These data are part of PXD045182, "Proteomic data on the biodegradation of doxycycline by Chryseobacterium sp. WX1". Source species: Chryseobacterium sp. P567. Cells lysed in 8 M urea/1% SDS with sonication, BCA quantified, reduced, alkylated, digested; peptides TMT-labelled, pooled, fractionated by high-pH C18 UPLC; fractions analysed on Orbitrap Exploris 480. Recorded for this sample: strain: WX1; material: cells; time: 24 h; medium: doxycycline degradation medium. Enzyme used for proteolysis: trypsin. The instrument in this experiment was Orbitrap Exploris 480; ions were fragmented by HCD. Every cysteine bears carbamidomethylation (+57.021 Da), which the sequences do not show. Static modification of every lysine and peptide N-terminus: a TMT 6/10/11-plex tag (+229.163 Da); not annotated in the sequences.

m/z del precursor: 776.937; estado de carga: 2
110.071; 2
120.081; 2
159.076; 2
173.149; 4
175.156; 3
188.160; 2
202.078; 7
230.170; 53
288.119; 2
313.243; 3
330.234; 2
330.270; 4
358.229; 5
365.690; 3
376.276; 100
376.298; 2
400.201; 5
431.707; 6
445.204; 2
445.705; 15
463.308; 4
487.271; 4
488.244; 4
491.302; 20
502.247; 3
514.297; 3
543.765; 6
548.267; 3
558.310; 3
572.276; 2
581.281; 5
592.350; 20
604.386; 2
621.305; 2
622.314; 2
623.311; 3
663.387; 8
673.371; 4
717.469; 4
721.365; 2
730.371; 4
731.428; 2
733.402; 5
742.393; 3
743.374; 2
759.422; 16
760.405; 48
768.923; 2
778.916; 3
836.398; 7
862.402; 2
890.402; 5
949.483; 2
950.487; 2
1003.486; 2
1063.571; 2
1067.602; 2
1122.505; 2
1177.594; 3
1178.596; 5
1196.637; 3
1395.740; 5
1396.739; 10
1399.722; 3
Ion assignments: y1 (376.276) | y2 (491.302) | y3 (604.386) | y4 (717.469) | b1 (358.229) | b2 (487.271) | b3 (558.310) | b4 (721.365) | b5 (836.398) | b6 (949.483) | b8 (1177.594) | a1 (330.234) | cleaved tag (230.170) | b6 isotope (950.487)
Potential peptides: {"QEAYDLLDK": "firm, 99%"}
Modifications: only the fixed ones; Molecular formula: C64[13C]8H115N13[15N]2O22; Monoisotopic mass: 1551.8550 Da; Explained intensity: 45%; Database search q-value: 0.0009; Peptide ends: one end was not made by the enzyme